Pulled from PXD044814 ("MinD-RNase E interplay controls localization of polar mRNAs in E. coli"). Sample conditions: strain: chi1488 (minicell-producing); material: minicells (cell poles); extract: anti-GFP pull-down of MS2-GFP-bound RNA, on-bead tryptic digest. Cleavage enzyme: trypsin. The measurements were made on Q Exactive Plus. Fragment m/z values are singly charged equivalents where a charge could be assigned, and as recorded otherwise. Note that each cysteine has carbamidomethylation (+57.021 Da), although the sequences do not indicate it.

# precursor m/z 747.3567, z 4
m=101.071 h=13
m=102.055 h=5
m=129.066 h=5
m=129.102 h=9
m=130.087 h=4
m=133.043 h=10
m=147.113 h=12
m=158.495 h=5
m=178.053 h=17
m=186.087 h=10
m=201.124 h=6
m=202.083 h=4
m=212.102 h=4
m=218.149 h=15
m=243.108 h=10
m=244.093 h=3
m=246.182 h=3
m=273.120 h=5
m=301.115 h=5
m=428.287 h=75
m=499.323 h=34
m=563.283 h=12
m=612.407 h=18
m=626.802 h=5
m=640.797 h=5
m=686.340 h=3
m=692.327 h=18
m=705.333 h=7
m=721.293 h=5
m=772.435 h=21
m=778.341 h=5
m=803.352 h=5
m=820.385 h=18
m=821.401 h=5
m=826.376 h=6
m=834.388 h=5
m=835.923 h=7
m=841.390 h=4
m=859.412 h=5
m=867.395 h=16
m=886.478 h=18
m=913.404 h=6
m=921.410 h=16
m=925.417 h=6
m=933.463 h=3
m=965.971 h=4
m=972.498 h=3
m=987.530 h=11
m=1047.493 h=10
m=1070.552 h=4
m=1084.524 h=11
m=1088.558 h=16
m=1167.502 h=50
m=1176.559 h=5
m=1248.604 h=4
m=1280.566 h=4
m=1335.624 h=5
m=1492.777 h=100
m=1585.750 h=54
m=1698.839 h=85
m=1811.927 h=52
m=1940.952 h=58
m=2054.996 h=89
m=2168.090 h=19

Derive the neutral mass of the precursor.
2985.398 Da. Working: subtract the proton mass 1.00728 from the m/z, then multiply by 4.

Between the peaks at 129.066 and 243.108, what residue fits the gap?
The spacing comes out at 114.042. That corresponds to asparagine (N), residue mass 114.043.

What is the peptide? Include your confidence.
GANFDKYAGQDIVSNASCTTNCLAPLAK [99%]

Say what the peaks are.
{"147.113": "y1", "218.149": "y2", "428.287": "y4", "499.323": "y5", "612.407": "y6", "772.435": "y7", "886.478": "y8", "987.530": "y9", "1248.604": "y11", "1335.624": "y12", "129.066": "b2", "243.108": "b3", "867.395": "b8", "1167.502": "b11", "640.797": "b12^2", "826.376": "b16^2", "129.102": "y1-H2O", "130.087": "y1-NH3", "201.124": "y2-NH3", "1070.552": "y10-H2O", "778.341": "b7-H2O", "101.071": "a2", "273.120": "internal-SNA", "301.115": "internal-GQD", "133.043": "immonium C(cam)"}

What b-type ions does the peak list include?
b2, b3, b8, b11, b12 and b16.

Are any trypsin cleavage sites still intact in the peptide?
missed=1; after K6.